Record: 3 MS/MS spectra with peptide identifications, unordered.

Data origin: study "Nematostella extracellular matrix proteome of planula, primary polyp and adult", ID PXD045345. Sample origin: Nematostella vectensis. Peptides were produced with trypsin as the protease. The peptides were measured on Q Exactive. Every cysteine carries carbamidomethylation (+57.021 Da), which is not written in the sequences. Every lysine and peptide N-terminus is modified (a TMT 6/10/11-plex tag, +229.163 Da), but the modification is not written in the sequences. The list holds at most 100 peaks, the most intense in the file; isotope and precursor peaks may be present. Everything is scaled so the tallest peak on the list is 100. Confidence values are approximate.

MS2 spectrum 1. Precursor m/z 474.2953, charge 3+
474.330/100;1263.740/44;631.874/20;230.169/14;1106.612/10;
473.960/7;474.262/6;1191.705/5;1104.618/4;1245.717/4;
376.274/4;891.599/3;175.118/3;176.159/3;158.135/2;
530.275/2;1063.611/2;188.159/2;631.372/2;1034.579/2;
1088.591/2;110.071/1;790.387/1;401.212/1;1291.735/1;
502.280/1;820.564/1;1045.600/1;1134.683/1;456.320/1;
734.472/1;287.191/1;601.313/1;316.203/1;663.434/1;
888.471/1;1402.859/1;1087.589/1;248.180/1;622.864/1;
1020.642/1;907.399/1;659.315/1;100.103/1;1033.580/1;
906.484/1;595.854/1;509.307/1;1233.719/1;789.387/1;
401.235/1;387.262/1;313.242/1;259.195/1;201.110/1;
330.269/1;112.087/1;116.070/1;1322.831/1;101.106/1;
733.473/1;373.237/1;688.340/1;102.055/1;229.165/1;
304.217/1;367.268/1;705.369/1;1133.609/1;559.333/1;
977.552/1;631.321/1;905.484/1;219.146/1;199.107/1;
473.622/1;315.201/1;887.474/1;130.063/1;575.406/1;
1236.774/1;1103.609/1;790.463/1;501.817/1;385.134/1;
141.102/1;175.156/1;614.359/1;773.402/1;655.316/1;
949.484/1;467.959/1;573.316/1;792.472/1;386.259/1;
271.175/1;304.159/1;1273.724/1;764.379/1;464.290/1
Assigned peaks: y1 +K = 376.274; y2 2+ +K = 367.268; y3 +S = 820.564; y4 +A = 891.599; y5 +E = 1020.642; y6 +N = 1134.683; b1 +G = 287.191; b2 +N = 401.235; b3 +E = 530.275; b4 +A = 601.313; b5 +S = 688.340; b6 +K = 1045.600; y5-H2O 2+ = 501.817; y6-NH3 2+ = 559.333; a1 = 259.195; a2 = 373.237; a3 = 502.280; a4 = 573.316; imm(E) = 102.055; whole tag = 230.169
Suggested sequence: GNEASKK (prob. 90%)
Mods: only the fixed ones; Chemical formula: C53[13C]12H112N13[15N]3O18; Calculated mass: 1419.8654 Da; Share of listed intensity explained: 12%; Bond coverage: 6 of 6; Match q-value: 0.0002; Protein: Hcy-binding domain-containing protein (NEMVEDRAFT_v1g236455, A7RLS1); Organism: Nematostella vectensis

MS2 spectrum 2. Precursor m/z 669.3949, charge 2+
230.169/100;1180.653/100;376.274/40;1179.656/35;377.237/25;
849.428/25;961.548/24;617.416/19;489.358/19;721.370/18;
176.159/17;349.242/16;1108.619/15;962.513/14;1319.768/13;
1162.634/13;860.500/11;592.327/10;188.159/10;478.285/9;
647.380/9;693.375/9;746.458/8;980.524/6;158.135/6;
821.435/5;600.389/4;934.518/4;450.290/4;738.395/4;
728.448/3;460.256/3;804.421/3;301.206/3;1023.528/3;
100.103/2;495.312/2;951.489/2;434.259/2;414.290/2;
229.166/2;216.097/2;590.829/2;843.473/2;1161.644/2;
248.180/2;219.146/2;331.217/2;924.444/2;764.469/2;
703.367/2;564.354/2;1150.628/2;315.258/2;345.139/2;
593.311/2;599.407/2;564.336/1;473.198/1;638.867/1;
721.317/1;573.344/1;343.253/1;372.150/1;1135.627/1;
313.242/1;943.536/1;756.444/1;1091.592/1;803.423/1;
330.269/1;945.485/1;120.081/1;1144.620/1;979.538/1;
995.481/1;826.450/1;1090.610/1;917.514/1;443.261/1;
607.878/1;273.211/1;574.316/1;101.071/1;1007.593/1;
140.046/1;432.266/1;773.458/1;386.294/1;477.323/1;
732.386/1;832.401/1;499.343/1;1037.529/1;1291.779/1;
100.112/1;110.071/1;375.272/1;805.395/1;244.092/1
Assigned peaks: y1 +K = 376.274; y2 +L = 489.358; y3 +Q = 617.416; y4 +E = 746.458; y5 +N = 860.500; y6 +T = 961.548; b1 +F = 377.237; b2 +T = 478.285; b3 +N = 592.327; b4 +E = 721.370; b5 +Q = 849.428; b6 +L = 962.513; y3-H2O = 599.407; y3-NH3 = 600.389; y4-H2O = 728.448; y5-NH3 = 843.473; y6-H2O = 943.536; b3-H2O = 574.316; b5-NH3 = 832.401; b6-NH3 = 945.485; a1 = 349.242; a2 = 450.290; a3 = 564.336; a4 = 693.375; a5 = 821.435; a6 = 934.518; internal TNE = 345.139; internal NEQ = 372.150; internal TNEQ = 473.198; imm(Q) = 101.071; imm(F) = 120.081; whole tag = 230.169
Suggested sequence: FTNEQLK (prob. 90%) / FTNEQIK (prob. 10%)
I/L variants: identical fragment masses.
Mods: only the fixed ones; Chemical formula: C55[13C]8H102N12[15N]2O17; Calculated mass: 1336.7756 Da; Share of listed intensity explained: 55%; Bond coverage: 6 of 6; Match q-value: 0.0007

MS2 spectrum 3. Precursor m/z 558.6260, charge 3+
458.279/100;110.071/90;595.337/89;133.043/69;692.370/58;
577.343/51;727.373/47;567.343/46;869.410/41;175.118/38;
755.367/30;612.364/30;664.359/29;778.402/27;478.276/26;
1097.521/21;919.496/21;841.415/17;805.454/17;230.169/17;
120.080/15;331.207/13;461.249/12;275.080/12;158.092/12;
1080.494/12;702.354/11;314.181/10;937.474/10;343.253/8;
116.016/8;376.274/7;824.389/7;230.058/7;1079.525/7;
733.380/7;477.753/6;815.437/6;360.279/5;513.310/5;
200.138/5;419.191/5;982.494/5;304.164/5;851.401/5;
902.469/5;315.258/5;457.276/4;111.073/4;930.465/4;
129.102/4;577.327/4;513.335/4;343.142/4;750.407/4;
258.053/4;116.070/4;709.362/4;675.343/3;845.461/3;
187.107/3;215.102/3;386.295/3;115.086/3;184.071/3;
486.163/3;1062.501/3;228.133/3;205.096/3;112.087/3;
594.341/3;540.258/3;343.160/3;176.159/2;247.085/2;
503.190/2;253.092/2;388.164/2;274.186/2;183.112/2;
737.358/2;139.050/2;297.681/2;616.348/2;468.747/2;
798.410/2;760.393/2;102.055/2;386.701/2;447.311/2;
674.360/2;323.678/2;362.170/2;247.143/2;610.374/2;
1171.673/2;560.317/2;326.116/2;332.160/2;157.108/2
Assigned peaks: y1 +R = 175.118; y2 +V = 274.186; y3 +G = 331.207; y4 +F = 478.276; y5 +V = 577.343; y6 +D = 692.370; y7 +I = 805.454; y8 +N = 919.496; y9 +C = 1079.525; b1 +I = 343.253; b2 +D = 458.279; b3 +H = 595.337; b4 +C = 755.367; b5 +N = 869.410; b6 +I = 982.494; b7 +D = 1097.521; y1-H2O = 157.108; y1-NH3 = 158.092; y3-NH3 = 314.181; y4-NH3 = 461.249; y5-NH3 = 560.317; y6-H2O = 674.360; y6-NH3 = 675.343; y8-NH3 = 902.469; y9-NH3 = 1062.501; b3-H2O = 577.327; b4-H2O = 737.358; b5-H2O = 851.401; b7-NH3 = 1080.494; b7-H2O 2+ = 540.258; a1 = 315.258; a3 = 567.343; a4 = 727.373; a5 = 841.415; internal DV-CO = 187.107; internal NI-CO = 200.138; internal FG = 205.096; internal DV = 215.102; internal NI = 228.133; internal CN-CO = 247.085; internal VF = 247.143; internal DH = 253.092; internal CN = 275.080; internal VFG = 304.164; internal NID = 343.160; internal DVF = 362.170; internal CNI = 388.164; internal DVFG = 419.191; internal CNID = 503.190; imm(H) = 110.071; imm(R-NH3) = 112.087; imm(F) = 120.080; imm(C(cam)) = 133.043; whole tag = 230.169; imm(H) M+1 = 111.073
Suggested sequence: IDHCNIDVFGVR (prob. 99%)
Mods: only the fixed ones; Chemical formula: C70[13C]4H117N20[15N]O21S; Calculated mass: 1672.8558 Da; Share of listed intensity explained: 79%; Bond coverage: 11 of 11; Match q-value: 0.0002